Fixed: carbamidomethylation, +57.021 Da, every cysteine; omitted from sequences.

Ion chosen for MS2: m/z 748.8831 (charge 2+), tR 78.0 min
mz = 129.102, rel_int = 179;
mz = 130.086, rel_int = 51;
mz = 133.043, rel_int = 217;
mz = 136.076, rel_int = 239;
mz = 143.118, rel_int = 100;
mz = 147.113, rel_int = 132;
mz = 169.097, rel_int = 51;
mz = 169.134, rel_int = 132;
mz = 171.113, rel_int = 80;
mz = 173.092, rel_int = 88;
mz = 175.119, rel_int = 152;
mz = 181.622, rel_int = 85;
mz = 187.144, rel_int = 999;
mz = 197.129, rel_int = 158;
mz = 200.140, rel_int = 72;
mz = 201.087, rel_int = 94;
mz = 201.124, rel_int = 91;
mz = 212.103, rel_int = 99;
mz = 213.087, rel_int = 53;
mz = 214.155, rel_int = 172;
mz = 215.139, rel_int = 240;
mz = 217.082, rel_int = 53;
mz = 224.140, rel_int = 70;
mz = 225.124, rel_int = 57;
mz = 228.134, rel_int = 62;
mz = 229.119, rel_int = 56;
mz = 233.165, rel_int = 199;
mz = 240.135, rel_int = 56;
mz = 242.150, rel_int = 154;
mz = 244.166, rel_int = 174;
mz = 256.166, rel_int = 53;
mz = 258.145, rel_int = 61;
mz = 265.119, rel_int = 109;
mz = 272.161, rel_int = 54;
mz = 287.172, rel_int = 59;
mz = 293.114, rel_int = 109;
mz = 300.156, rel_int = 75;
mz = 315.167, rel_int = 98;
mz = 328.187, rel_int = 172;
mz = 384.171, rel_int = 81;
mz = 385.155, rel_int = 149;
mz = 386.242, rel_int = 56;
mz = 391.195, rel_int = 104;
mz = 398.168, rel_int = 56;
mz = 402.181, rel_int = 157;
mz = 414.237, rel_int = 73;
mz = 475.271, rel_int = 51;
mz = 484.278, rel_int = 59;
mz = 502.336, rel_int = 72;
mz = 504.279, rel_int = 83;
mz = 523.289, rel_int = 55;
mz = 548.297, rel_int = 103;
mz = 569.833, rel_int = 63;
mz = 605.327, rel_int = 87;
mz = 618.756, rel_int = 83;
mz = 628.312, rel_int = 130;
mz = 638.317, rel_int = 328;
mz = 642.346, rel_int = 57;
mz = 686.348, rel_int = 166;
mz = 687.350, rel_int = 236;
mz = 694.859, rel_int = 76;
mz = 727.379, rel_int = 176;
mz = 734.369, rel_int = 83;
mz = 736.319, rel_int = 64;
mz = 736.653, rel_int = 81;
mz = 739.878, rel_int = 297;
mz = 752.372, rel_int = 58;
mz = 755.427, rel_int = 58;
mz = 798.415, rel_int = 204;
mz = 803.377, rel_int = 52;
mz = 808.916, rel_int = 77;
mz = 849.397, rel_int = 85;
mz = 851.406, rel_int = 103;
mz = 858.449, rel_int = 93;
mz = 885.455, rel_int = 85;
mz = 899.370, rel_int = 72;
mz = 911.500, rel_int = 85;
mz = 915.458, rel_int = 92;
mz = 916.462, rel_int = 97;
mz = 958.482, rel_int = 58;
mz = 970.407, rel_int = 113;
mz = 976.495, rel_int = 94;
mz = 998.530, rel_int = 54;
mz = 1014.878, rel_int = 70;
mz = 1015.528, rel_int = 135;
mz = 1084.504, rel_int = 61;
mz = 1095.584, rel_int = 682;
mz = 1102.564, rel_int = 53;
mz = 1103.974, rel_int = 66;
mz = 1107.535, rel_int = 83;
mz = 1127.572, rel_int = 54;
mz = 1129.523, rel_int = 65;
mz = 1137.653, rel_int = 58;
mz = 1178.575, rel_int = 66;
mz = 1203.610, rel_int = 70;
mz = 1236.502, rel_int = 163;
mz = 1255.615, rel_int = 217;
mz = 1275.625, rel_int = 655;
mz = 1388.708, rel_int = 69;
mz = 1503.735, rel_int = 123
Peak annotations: 129.102 y(1)-18; 130.086 y(1)-17; 133.043 immonium C(cam); 147.113 y(1); 214.155 a(2); 224.140 b(2)-18; 225.124 b(2)-17; 242.150 b(2); 384.171 b(3)-18; 385.155 b(3)-17; 391.195 y(7)-17(2+); 402.181 b(3); 523.289 y(4); 548.297 y(10)(2+); 628.312 y(11)(2+); 727.379 y(6); 739.878 prec-18(2+); 752.372 b(7)-18; 798.415 y(7); 911.500 y(8); 998.530 y(9); 1095.584 y(10); 1255.615 y(11)
Matches:
* QLCPSLAGFQFTK - 99%
Modifications: only the fixed ones
Precursor error: +1.5 ppm
Matched intensity: 29%
Backbone bonds with an ion: 8 of 12
Protein: Condensin complex subunit 2 (Ncaph, A0A9J7JTW2)
Location: 308-320
Protein's organism: Cricetulus griseus
Order not shown by the fragments: Q1-L2, G8-F9, Q10-T12
Probably co-isolated: TIGTGVVIDIPAMTEEDKNIK, charge 3, m/z 748.73; its peaks: 215.139 b(2); 272.161 b(3); 502.336 y(4); 976.495 y(8); 1107.535 y(9); 1137.653 b(12); 1178.575 y(10); 1275.625 y(11); 1388.708 y(12); 1503.735 y(13)

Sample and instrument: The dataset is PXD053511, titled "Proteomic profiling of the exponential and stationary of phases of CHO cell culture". The sample material stems from Cricetulus griseus. Sample details: strain: CHO-K1GS (non-antibody producing); material: cell pellet; medium: CD FortiCHO with 4 mM L-glutamine; treatment: cycloheximide before harvest; dose: 100 µg/ml for 5 min; time: 96 h (exponential phase). Digest: trypsin. For these measurements the instrument was Orbitrap Eclipse and fragmentation was done by HCD.